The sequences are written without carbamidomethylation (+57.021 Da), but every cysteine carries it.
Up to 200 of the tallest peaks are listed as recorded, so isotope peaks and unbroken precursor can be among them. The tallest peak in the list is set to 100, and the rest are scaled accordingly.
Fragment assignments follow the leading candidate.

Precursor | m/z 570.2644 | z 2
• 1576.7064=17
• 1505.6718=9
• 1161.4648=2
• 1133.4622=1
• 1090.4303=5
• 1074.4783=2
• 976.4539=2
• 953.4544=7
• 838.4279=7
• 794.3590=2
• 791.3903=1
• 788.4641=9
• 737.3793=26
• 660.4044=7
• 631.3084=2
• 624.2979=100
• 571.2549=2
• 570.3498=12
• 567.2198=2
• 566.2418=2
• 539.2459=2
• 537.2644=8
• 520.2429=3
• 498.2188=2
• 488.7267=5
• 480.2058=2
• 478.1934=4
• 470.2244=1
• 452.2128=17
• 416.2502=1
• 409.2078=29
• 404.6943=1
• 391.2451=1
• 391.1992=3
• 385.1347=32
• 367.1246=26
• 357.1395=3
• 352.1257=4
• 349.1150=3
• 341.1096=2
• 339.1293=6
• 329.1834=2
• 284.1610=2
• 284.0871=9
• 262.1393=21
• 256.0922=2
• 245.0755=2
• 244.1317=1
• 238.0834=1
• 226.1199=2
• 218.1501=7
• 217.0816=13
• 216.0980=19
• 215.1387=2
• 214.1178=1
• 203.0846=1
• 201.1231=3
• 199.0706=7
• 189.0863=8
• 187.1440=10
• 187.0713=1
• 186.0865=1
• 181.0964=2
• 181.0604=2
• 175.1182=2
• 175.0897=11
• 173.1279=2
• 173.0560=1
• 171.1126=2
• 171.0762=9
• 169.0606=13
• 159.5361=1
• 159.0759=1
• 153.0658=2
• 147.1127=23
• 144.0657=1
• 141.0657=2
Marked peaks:
147.1127 → y1 +K
262.1393 → y2 +D
409.2078 → y3 +F
537.2644 → y4 +Q
624.2979 → y5 +S
737.3793 → y6 +I
838.4279 → y7 +T
953.4544 → y8 +D
187.0713 → b2 +EG
244.1317 → y2-H2O
391.1992 → y3-H2O
520.2429 → y4-NH3
169.0606 → b2-H2O
284.0871 → b3-H2O
385.1347 → b4-H2O
498.2188 → b5-H2O
159.0759 → a2
173.0560 → internal-GD
173.1279 → internal-IS-CO
187.1440 → internal-TI-CO
189.0863 → internal-DT-CO
199.0706 → internal-DT-H2O
201.1231 → internal-IS
215.1387 → internal-TI
216.0980 → internal-SQ
217.0816 → internal-DT
329.1834 → internal-ISQ
478.1934 → internal-SQFD
Putative IDs:
1. EGDTISQFDK 99%
Modifications: none
Error: +0.0 ppm
Intensity explained: 63%
From protein: Lipoamide acyltransferase component of branched-chain alpha-keto acid dehydrogenase complex, mitochondrial (dbt-1, Q23571)
Organism: Caenorhabditis elegans
Observed mass: 1138.514 Da
Residues the ladder does not order: E1-G2

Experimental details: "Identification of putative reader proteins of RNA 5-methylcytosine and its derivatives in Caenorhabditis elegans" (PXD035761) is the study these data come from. The analysed material came from Caenorhabditis elegans. Recorded for this sample: material: whole worm lysate, RNA bait pulldown; time: gravid adult; medium: NGM plates with E. coli HB101. The digestion used trypsin. Tandem mass spectra were obtained on Q Exactive. Peaks come from MaxQuant's processed lists, in which most multiply charged fragments are given as 1+.